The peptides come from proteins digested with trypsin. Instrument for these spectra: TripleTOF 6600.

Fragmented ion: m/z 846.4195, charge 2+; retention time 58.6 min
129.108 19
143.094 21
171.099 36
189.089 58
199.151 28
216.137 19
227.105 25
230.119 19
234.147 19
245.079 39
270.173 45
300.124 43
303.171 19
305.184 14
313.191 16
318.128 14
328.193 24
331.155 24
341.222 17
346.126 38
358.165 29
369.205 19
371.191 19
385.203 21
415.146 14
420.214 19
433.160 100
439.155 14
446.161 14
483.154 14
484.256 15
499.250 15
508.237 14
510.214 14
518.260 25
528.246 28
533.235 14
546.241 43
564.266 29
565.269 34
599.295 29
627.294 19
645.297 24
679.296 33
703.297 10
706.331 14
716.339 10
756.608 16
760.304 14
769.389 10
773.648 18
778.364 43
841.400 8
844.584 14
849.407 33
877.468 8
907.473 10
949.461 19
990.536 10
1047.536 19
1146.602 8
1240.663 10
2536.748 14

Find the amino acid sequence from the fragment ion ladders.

The precursor at m/z 846.4195, charge 2+, has a neutral mass of 1690.824 Da.

The y ions, taken from the C-terminus, build up from water plus a proton (19.018):
y2 234.147: +215.129 = a gap consistent with K + S
y3 305.184: +71.037 = A
y4 420.214: +115.030 = D
y6 564.266: +144.052 = a gap consistent with G + S
y7 679.296: +115.030 = D
y8 778.364: +99.068 = V
y9 849.407: +71.043 = A
y11 1047.536: +198.129 = possibly V + V
y12 1146.602: +99.066 = V
Intact peptide (MH+) less the final y ion: 545.23 = an unread stretch

b ions in order from the N-terminus, measured from a proton (1.007):
b2 189.089: +188.082 = a gap consistent with G + M, or S + T
b3 318.128: +129.039 = E
b4 433.160: +115.032 = D
b5 546.241: +113.081 = L/I

Partial sequence: [188.082]EDLV[198.129]AVD[144.052]DA[215.129]. Leu and Ile weigh the same, so both are written L.

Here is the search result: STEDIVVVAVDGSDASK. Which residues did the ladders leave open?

Gap 188.082 -> ST (188.080)
Gap 198.129 -> VV (198.137)
Gap 144.052 -> GS (144.053)
Gap 215.129 -> SK (215.127)
Peptide mass: 1690.826 Da (calculated).

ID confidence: near certain
Assigned peaks: y2 (234.15); y3 (305.18); y4 (420.21); y6 (564.27); y7 (679.30); y8 (778.36); y9 (849.41); y11 (1047.54); y12 (1146.60); b2 (189.09); b3 (318.13); b4 (433.16); b5 (546.24); y2-H2O (216.14); b3-H2O (300.12); b4-H2O (415.15); b6-H2O (627.29); internal-TED (346.13); internal-EDI (358.17)